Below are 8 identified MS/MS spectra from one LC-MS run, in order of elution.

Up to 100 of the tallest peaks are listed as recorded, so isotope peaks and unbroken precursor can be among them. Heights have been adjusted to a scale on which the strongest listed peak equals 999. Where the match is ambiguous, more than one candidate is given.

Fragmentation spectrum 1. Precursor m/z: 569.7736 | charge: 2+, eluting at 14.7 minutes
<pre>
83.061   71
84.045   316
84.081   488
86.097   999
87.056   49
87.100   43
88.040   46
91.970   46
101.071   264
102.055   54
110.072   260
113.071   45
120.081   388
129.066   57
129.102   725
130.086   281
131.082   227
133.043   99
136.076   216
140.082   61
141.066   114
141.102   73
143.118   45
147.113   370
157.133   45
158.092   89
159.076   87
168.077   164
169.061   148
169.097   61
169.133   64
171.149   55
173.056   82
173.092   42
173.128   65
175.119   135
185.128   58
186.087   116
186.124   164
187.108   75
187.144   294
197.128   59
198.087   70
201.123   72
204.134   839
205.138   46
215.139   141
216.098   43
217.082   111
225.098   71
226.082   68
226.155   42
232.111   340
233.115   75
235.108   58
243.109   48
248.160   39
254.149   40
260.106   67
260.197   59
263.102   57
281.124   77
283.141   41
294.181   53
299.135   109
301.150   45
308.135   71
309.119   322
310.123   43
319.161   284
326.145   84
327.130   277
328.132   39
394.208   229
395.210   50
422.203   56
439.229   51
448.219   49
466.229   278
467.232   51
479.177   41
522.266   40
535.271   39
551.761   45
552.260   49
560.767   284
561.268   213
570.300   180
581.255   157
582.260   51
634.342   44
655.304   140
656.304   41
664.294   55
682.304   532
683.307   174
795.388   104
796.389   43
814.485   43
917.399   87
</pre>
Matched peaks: 84.045 (imm. Q-17) | 84.081 (imm. K-17) | 86.097 (imm. L/I) | 87.100 (imm. L/I+i) | 88.040 (imm. D) | 101.071 (a1) | 120.081 (imm. F) | 129.102 (y1-18) | 130.086 (y1-17) | 131.082 (internal-GT-28) | 141.066 (internal-GT-18) | 147.113 (y1) | 158.092 (a2) | 159.076 (internal-GT) | 168.077 (b2-18) | 169.061 (b2-17) | 173.056 (internal-DG) | 186.087 (b2) | 186.124 (y2-18) | 187.108 (y2-17) | 187.144 (internal-TI-28) | 197.128 (internal-TI-18) | 198.087 (internal-GGT-18) | 204.134 (y2) | 205.138 (y2+i) | 215.139 (internal-TI) | 216.098 (internal-GGT) | 217.082 (internal-TD) | 225.098 (b3-18) | 226.082 (b3-17) | 235.108 (internal-DF-28) | 243.109 (b3) | 263.102 (internal-DF) | 301.150 (y3-18) | 319.161 (y3) | 326.145 (b4-18) | 327.130 (b4-17) | 328.132 (b4-17+i) | 439.229 (b5-18) | 448.219 (y4-18) | 466.229 (y4) | 467.232 (y4+i) | 479.177 (internal-TDFD) | 560.767 (precursor-18^2) | 561.268 (precursor-18^2+i) | 581.255 (y5) | 582.260 (y5+i) | 655.304 (b7-18) | 656.304 (b7-18+i) | 664.294 (y6-18) | 682.304 (y6) | 683.307 (y6+i) | 795.388 (y7) | 796.389 (y7+i) | 917.399 (b9-18)
Possible identities:
1. QGGTITDFDGK 99%
Elemental formula: C48H75N13O19 | Theoretical neutral mass: 1137.5302 Da | Share of listed intensity explained: 73% | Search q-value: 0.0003 | Order not fixed by the main ion series: Q1-G2

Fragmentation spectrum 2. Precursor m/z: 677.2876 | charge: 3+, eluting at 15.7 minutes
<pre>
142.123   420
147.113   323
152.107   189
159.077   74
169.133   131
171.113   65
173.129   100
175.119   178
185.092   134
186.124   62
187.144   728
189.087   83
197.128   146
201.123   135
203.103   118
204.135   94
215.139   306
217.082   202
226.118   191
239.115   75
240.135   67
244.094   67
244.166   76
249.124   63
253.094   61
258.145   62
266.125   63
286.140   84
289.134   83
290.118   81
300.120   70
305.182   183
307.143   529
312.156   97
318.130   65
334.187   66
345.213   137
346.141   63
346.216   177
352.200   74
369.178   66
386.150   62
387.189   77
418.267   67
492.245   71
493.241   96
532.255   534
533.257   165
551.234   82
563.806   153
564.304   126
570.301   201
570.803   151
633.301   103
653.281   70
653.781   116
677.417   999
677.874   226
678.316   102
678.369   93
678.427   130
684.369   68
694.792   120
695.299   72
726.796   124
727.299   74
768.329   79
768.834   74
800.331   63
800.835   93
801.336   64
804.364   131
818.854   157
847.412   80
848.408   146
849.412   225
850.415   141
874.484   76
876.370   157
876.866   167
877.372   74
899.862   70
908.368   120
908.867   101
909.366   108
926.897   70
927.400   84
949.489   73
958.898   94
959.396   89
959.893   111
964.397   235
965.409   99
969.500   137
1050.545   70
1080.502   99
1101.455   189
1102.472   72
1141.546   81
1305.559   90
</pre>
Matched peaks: 147.113 (y1) | 187.144 (a2) | 197.128 (b2-18) | 215.139 (b2) | 289.134 (y2-18) | 290.118 (y2-17) | 300.120 (internal-TDT-18) | 307.143 (y2) | 312.156 (b3-18) | 318.130 (internal-TDT) | 386.150 (internal-PQC[+57.0215]) | 532.255 (y4) | 533.257 (y4+i) | 551.234 (y9^2) | 633.301 (y5) | 653.281 (y11^2) | 694.792 (y12-64^2) | 695.299 (y12-64^2+i) | 726.796 (y12^2) | 727.299 (y12^2+i) | 768.329 (y13-64^2) | 768.834 (y13-64^2+i) | 800.331 (y13^2) | 800.835 (y13^2+i) | 801.336 (y13^2+2i) | 804.364 (y7) | 876.370 (y15-64^2) | 876.866 (y15-64^2+i) | 877.372 (y15-64^2+2i) | 899.862 (y15-17^2) | 908.368 (y15^2) | 908.867 (y15^2+i) | 909.366 (y15^2+2i) | 926.897 (y16-64^2) | 927.400 (y16-64^2+i) | 958.898 (y16^2) | 959.396 (y16^2+i) | 959.893 (y16^2+2i) | 964.397 (y8) | 1101.455 (y9) | 1305.559 (y11)
Possible identities:
1. LTDTFM[+15.9949]GFHC[+57.0215]GNTPQC[+57.0215]K 90%
Elemental formula: C85H128N24O28S3 | Theoretical neutral mass: 2028.8492 Da | Share of listed intensity explained: 44% | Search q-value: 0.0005 | Order not fixed by the main ion series: D3-T4, G7-F8, G11-N12, P14-Q15

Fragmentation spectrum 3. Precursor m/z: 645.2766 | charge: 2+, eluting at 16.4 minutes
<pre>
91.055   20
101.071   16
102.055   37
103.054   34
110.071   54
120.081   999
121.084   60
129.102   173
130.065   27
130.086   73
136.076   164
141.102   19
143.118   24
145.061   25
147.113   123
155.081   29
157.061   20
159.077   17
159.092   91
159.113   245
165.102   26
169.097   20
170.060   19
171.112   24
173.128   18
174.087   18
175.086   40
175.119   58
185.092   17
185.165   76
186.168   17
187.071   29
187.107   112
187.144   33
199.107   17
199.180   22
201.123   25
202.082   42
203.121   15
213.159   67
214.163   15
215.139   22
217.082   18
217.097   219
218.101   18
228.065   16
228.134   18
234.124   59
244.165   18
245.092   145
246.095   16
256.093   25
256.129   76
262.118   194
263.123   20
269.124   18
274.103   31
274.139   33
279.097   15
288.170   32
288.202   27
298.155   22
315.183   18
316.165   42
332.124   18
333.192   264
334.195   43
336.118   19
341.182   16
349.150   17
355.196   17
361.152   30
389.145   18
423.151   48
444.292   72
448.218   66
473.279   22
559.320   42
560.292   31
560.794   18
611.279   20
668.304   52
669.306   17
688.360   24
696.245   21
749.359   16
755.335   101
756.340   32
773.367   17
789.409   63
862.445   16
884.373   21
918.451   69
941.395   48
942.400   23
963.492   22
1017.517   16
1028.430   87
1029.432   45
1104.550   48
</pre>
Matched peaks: 102.055 (imm. E) | 120.081 (imm. F) | 121.084 (imm. F+i) | 129.102 (y1-18) | 130.086 (y1-17) | 136.076 (imm. Y) | 145.061 (internal-SG) | 147.113 (y1) | 159.077 (internal-GE-28) | 159.092 (imm. W) | 174.087 (internal-NS-28) | 187.071 (internal-GE) | 202.082 (internal-NS) | 217.082 (internal-ES) | 234.124 (a2) | 245.092 (b2-17) | 246.095 (b2-17+i) | 256.093 (internal-SGE-18) | 262.118 (b2) | 263.123 (b2+i) | 274.103 (internal-SGE) | 279.097 (internal-YD) | 315.183 (y2-18) | 316.165 (y2-17) | 332.124 (b3-17) | 333.192 (y2) | 334.195 (y2+i) | 336.118 (internal-GYD) | 349.150 (b3) | 389.145 (b4-17) | 423.151 (internal-SGYD) | 448.218 (y3) | 611.279 (y4) | 668.304 (y5) | 669.306 (y5+i) | 755.335 (y6) | 756.340 (y6+i) | 884.373 (y7) | 941.395 (y8) | 942.400 (y8+i) | 1028.430 (y9) | 1029.432 (y9+i)
Possible identities:
1. FNSGESGYDWK 99%
Elemental formula: C58H76N14O20 | Theoretical neutral mass: 1288.5360 Da | Share of listed intensity explained: 61% | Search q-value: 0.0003 | Order not fixed by the main ion series: F1-N2

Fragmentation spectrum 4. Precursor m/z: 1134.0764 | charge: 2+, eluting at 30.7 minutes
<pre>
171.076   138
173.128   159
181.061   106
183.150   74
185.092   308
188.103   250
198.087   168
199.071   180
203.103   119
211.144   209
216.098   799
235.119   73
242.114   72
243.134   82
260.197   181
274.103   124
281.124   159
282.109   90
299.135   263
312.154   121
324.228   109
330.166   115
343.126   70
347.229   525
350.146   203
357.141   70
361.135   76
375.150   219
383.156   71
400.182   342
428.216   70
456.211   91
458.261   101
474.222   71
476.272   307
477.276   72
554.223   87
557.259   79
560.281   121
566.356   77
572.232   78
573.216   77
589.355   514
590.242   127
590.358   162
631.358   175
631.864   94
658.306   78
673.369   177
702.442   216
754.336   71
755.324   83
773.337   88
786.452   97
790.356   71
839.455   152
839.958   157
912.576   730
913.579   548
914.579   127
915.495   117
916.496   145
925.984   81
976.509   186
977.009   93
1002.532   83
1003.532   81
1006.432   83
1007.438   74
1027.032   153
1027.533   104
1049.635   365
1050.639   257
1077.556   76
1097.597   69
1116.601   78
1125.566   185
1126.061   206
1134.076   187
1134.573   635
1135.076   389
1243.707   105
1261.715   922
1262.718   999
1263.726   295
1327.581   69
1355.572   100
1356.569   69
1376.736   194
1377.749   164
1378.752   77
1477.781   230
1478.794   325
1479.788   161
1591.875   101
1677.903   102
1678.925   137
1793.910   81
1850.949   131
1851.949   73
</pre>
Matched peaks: 183.150 (internal-PL-28) | 185.092 (internal-TT-18) | 188.103 (a2) | 198.087 (b2-18) | 199.071 (b2-17) | 203.103 (internal-TT) | 211.144 (internal-PL) | 216.098 (b2) | 235.119 (internal-HP) | 243.134 (internal-LE) | 260.197 (y2) | 274.103 (internal-TGD) | 299.135 (b3-18) | 312.154 (internal-LTD-18) | 324.228 (internal-PLI) | 330.166 (internal-LTD) | 347.229 (y3) | 350.146 (internal-PDH) | 361.135 (internal-TGDS) | 375.150 (internal-TTGD) | 400.182 (b4-18) | 458.261 (y4-18) | 476.272 (y4) | 477.276 (y4+i) | 560.281 (internal-PDHPL) | 566.356 (internal-PLILE) | 572.232 (b6-18) | 573.216 (b6-17) | 589.355 (y5) | 590.242 (b6) | 590.358 (y5+i) | 631.358 (y11^2) | 631.864 (y11^2+i) | 673.369 (internal-PDHPLI) | 702.442 (y6) | 773.337 (b8-17) | 790.356 (b8) | 839.455 (y15^2) | 839.958 (y15^2+i) | 912.576 (y8) | 913.579 (y8+i) | 914.579 (y8+2i) | 1006.432 (b10) | 1007.438 (b10+i) | 1049.635 (y9) | 1050.639 (y9+i) | 1125.566 (precursor-17^2) | 1126.061 (precursor-17^2+i) | 1134.076 (precursor^2) | 1243.707 (y11-18) | 1261.715 (y11) | 1262.718 (y11+i) | 1263.726 (y11+2i) | 1327.581 (a13) | 1355.572 (b13) | 1356.569 (b13+i) | 1376.736 (y12) | 1377.749 (y12+i) | 1378.752 (y12+2i) | 1477.781 (y13) | 1478.794 (y13+i) | 1479.788 (y13+2i) | 1677.903 (y15)
Possible identities:
1. NTTTGDSLTDPDHPLILESLK 99%
Elemental formula: C97H159N25O37 | Theoretical neutral mass: 2266.1329 Da | Share of listed intensity explained: 76% | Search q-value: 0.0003 | Order not fixed by the main ion series: N1-T2, T3-D6, S7-L8, P11-D12, P14-L15, L20-K21

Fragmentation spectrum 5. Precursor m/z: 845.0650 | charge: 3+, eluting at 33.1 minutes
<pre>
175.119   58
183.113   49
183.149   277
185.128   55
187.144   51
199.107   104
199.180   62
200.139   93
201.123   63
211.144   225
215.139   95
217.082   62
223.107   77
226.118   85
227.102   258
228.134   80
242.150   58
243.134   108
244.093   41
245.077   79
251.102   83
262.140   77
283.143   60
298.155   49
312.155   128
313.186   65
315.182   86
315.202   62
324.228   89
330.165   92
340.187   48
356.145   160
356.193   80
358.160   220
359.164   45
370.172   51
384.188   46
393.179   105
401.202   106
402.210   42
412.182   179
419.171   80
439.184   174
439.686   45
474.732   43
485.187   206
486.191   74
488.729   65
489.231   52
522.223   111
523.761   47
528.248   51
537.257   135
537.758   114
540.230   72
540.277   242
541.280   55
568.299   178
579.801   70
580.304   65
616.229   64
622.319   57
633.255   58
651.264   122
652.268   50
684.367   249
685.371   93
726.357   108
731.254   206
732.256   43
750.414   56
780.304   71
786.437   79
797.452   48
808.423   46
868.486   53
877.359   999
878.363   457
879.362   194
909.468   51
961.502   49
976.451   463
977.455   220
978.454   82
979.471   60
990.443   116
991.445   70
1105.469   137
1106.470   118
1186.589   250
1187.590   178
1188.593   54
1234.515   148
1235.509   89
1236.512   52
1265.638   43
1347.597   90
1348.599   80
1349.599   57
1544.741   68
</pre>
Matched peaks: 223.107 (a2) | 226.118 (internal-GAP) | 244.093 (internal-EGG) | 251.102 (b2) | 262.140 (y2) | 283.143 (b4^2) | 324.228 (internal-PII) | 340.187 (internal-IPE) | 356.145 (internal-PEE) | 358.160 (internal-IED) | 359.164 (internal-IED+i) | 393.179 (y3) | 402.210 (internal-SWK) | 412.182 (internal-PEGGA) | 419.171 (b3-18) | 439.184 (y7^2) | 439.686 (y7^2+i) | 485.187 (internal-PEEE) | 486.191 (internal-PEEE+i) | 488.729 (b9^2) | 489.231 (b9^2+i) | 522.223 (y4) | 528.248 (b10-18^2) | 537.257 (b10^2) | 537.758 (b10^2+i) | 541.280 (internal-WKPE) | 568.299 (internal-PIIED) | 616.229 (internal-PEEEM) | 633.255 (y5-18) | 651.264 (y5) | 652.268 (y5+i) | 731.254 (internal-PEEEMD) | 732.256 (internal-PEEEMD+i) | 780.304 (y6) | 877.359 (y7) | 878.363 (y7+i) | 879.362 (y7+2i) | 976.451 (b9) | 977.455 (b9+i) | 978.454 (b9+2i) | 990.443 (y8) | 991.445 (y8+i) | 1105.469 (y9) | 1106.470 (y9+i) | 1186.589 (b11) | 1187.590 (b11+i) | 1188.593 (b11+2i) | 1234.515 (y10) | 1235.509 (y10+i) | 1236.512 (y10+2i) | 1347.597 (y11) | 1348.599 (y11+i) | 1349.599 (y11+2i)
Possible identities:
1. YSWKPEGGAPIIEDIPEEEMDK 99%
Elemental formula: C113H169N25O39S | Theoretical neutral mass: 2532.1730 Da | Share of listed intensity explained: 63% | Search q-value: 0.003 | Order not fixed by the main ion series: Y1-S2, W3-K4, P5-A9, D21-K22

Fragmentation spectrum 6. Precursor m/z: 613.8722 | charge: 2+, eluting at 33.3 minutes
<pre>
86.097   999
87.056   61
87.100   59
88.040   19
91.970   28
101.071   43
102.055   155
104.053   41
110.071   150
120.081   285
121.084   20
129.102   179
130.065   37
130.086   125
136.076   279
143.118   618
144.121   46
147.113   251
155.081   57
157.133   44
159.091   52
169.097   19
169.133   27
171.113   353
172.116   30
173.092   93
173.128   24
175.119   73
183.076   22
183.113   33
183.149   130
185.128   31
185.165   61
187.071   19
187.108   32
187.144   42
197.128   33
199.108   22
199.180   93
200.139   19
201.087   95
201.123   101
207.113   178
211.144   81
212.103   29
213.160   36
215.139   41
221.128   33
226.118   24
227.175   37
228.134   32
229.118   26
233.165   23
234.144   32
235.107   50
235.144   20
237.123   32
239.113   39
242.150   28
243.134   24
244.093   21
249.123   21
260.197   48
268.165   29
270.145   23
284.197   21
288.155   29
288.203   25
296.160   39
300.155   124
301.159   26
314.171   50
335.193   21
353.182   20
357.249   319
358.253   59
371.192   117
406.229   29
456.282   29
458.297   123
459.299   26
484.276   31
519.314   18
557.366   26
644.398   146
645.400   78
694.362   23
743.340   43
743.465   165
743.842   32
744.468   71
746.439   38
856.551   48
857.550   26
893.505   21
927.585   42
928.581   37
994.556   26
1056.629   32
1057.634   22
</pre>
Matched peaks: 86.097 (imm. L/I) | 87.100 (imm. L/I+i) | 102.055 (imm. E) | 129.102 (y1-18) | 130.086 (y1-17) | 143.118 (a2) | 144.121 (a2+i) | 147.113 (y1) | 157.133 (internal-AL-28) | 169.097 (internal-VS-18) | 171.113 (b2) | 172.116 (b2+i) | 173.092 (internal-EA-28) | 173.128 (internal-VT-28) | 183.076 (internal-EA-18) | 183.113 (internal-VT-18) | 183.149 (internal-PI-28) | 185.128 (internal-AL) | 185.165 (internal-LV-28) | 187.108 (internal-VS) | 199.108 (internal-TP) | 201.087 (internal-EA) | 201.123 (internal-VT) | 211.144 (internal-PI) | 213.160 (internal-LV) | 215.139 (internal-IE-28) | 243.134 (internal-IE) | 260.197 (y2) | 270.145 (internal-SVT-18) | 284.197 (internal-ALV) | 288.155 (internal-SVT) | 296.160 (internal-IEA-18) | 300.155 (b3) | 301.159 (b3+i) | 314.171 (internal-IEA) | 353.182 (b4-18) | 357.249 (y3) | 358.253 (y3+i) | 371.192 (b4) | 456.282 (a5) | 458.297 (y4) | 459.299 (y4+i) | 484.276 (b5) | 557.366 (y5) | 644.398 (y6) | 645.400 (y6+i) | 743.465 (y7) | 744.468 (y7+i) | 856.551 (y8) | 857.550 (y8+i) | 927.585 (y9) | 928.581 (y9+i) | 1056.629 (y10) | 1057.634 (y10+i)
Possible identities:
1. GIEALVSVTPIK 99%
Elemental formula: C56H99N13O17 | Theoretical neutral mass: 1225.7282 Da | Share of listed intensity explained: 70% | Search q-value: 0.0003 | Order not fixed by the main ion series: G1-I2

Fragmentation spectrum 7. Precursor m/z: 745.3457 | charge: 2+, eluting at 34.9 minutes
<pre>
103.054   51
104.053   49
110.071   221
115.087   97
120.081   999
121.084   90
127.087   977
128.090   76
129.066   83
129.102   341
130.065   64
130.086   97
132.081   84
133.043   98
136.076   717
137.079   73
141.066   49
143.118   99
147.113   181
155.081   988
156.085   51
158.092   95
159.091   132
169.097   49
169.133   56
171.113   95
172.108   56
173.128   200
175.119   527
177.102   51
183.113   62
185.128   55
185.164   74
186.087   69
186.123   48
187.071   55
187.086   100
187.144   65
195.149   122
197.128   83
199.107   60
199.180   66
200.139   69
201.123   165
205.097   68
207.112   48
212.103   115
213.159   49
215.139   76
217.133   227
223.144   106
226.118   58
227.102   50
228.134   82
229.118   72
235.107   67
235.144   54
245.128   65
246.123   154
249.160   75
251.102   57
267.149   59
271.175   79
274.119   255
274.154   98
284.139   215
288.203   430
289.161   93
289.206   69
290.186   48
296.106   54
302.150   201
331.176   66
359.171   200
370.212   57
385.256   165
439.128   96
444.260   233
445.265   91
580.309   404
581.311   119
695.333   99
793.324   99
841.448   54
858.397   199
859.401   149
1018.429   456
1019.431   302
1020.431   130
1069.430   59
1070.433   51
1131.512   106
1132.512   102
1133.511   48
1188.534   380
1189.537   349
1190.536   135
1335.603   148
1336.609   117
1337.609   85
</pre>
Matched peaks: 120.081 (imm. F) | 121.084 (imm. F+i) | 127.087 (a2) | 128.090 (a2+i) | 133.043 (imm. C(cam)) | 136.076 (imm. Y) | 137.079 (imm. Y+i) | 143.118 (internal-GL-28) | 155.081 (b2) | 156.085 (b2+i) | 158.092 (y1-17) | 171.113 (internal-GL) | 175.119 (y1) | 177.102 (internal-FG-28) | 205.097 (internal-FG) | 217.133 (internal-PF-28) | 245.128 (internal-PF) | 271.175 (y2-17) | 274.154 (a3) | 284.139 (b3-18) | 288.203 (y2) | 289.206 (y2+i) | 302.150 (b3) | 331.176 (a4) | 359.171 (b4) | 439.128 (internal-C[+57.0215]YD) | 580.309 (y4) | 581.311 (y4+i) | 695.333 (y5) | 858.397 (y6) | 859.401 (y6+i) | 1018.429 (y7) | 1019.431 (y7+i) | 1020.431 (y7+2i) | 1131.512 (y8) | 1132.512 (y8+i) | 1133.511 (y8+2i) | 1188.534 (y9) | 1189.537 (y9+i) | 1190.536 (y9+2i) | 1335.603 (y10) | 1336.609 (y10+i) | 1337.609 (y10+2i)
Possible identities:
1. GPFGLC[+57.0215]YDYEIR 99%
Elemental formula: C68H96N16O20S | Theoretical neutral mass: 1488.6708 Da | Share of listed intensity explained: 66% | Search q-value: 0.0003 | Order not fixed by the main ion series: G1-P2, Y9-E10

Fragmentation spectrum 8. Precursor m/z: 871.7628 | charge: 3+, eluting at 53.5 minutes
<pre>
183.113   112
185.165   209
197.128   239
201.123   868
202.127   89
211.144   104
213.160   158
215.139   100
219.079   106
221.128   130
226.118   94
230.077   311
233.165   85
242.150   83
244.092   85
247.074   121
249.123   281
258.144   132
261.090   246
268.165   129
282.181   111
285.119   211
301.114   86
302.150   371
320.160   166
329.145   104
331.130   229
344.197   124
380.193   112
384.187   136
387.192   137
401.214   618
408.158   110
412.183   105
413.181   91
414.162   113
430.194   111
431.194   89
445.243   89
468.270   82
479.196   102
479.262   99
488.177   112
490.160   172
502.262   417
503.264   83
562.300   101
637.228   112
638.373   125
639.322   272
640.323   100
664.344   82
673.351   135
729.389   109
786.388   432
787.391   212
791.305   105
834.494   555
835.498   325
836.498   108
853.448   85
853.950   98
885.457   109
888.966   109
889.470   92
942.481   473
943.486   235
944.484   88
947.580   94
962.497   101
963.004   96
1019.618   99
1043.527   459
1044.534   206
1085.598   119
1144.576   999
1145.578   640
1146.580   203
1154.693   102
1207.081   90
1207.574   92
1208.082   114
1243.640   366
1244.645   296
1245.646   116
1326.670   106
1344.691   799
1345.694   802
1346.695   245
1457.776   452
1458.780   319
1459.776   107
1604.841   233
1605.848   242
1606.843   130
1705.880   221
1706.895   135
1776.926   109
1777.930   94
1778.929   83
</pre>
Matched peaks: 183.113 (b2-18) | 197.128 (internal-IT-18) | 201.123 (b2) | 202.127 (b2+i) | 215.139 (internal-IT) | 219.079 (internal-DM-28) | 221.128 (internal-TF-28) | 230.077 (internal-GGD) | 247.074 (internal-DM) | 249.123 (internal-TF) | 258.144 (b3) | 261.090 (internal-ME) | 320.160 (y5^2) | 329.145 (internal-VGGD) | 384.187 (y3-17) | 401.214 (y3) | 408.158 (internal-MEF) | 412.183 (b5-18) | 430.194 (b5) | 479.196 (internal-MEFA) | 502.262 (y4) | 503.264 (y4+i) | 639.322 (y5) | 640.323 (y5+i) | 729.389 (y13^2) | 786.388 (y6) | 787.391 (y6+i) | 853.448 (y15^2) | 853.950 (y15^2+i) | 885.457 (y7) | 888.966 (y16^2) | 889.470 (y16^2+i) | 942.481 (y8) | 943.486 (y8+i) | 944.484 (y8+2i) | 962.497 (y17^2) | 963.004 (y17^2+i) | 1043.527 (y9) | 1044.534 (y9+i) | 1144.576 (y10) | 1145.578 (y10+i) | 1146.580 (y10+2i) | 1207.081 (y22^2) | 1207.574 (y22^2+i) | 1208.082 (y22^2+2i) | 1243.640 (y11) | 1244.645 (y11+i) | 1245.646 (y11+2i) | 1326.670 (y12-18) | 1344.691 (y12) | 1345.694 (y12+i) | 1346.695 (y12+2i) | 1457.776 (y13) | 1458.780 (y13+i) | 1459.776 (y13+2i) | 1604.841 (y14) | 1605.848 (y14+i) | 1606.843 (y14+2i) | 1705.880 (y15) | 1706.895 (y15+i) | 1776.926 (y16) | 1777.930 (y16+i) | 1778.929 (y16+2i)
Possible identities:
1. TVGGDMEFATFITVTTGVFHTPER 99%
Elemental formula: C117H177N29O37S | Theoretical neutral mass: 2612.2581 Da | Share of listed intensity explained: 74% | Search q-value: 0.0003 | Order not fixed by the main ion series: T1-V2, G4-D5, M6-E7, P22-R24

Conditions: The protein sample was treated with trypsin for digestion. The mass spectrometer used was Q Exactive, with HCD as the fragmentation method.